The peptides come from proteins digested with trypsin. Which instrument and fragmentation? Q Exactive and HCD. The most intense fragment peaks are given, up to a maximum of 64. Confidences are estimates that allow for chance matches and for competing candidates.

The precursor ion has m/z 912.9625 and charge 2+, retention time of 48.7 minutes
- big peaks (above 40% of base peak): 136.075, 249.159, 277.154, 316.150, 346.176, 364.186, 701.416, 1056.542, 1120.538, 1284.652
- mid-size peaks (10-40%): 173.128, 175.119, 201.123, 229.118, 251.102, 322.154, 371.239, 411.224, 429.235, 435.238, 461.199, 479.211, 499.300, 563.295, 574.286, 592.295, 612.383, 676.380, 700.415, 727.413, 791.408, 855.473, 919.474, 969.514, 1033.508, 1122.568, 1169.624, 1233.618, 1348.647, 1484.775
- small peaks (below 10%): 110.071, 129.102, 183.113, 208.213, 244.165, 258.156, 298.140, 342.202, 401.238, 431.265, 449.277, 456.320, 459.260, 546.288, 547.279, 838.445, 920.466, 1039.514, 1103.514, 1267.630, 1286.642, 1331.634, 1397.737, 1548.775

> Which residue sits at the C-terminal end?
That is arginine (R).

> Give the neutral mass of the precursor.
First m/z − 1.00728, then × 2: 1823.910 Da.

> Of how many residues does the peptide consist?
Peptide length = 15 residues.

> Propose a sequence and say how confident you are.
{"LYSIDISNQDLQLM[Oxidation]R": 0.99}

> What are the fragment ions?
249.159 a2, 1056.542 y9-CH4SO, 346.176 b3-H2O, 136.075 imm Y, 1120.538 y9, 277.154 b2, 316.150 internal-SID, 364.186 b3, 1284.652 y11-CH4SO, 173.128 internal-SI-CO, 1169.624 y10-CH4SO, 201.123 internal-SI, 1348.647 y11, 969.514 y8-CH4SO, 175.119 y1, 676.380 y5, 1033.508 y8, 612.383 y5-CH4SO, 435.238 y3, 791.408 y6, 479.211 internal-YSID, 229.118 internal-ID, 592.295 b5, 563.295 y4, 1233.618 y10, 1484.775 y13-CH4SO, 251.102 internal-YS, 322.154 y2, 574.286 b5-H2O, 727.413 y6-CH4SO, 429.235 internal-SIDI, 855.473 y7-CH4SO, 371.239 y3-CH4SO, 919.474 y7, 499.300 y4-CH4SO, 342.202 internal-IDI, 1548.775 y13, 1103.514 y9-NH3, 258.156 y2-CH4SO, 1397.737 y12-CH4SO, 459.260 b4-H2O, 298.140 internal-SID-H2O, 1331.634 y11-NH3, 183.113 internal-SI-H2O

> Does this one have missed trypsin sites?
The peptide contains none.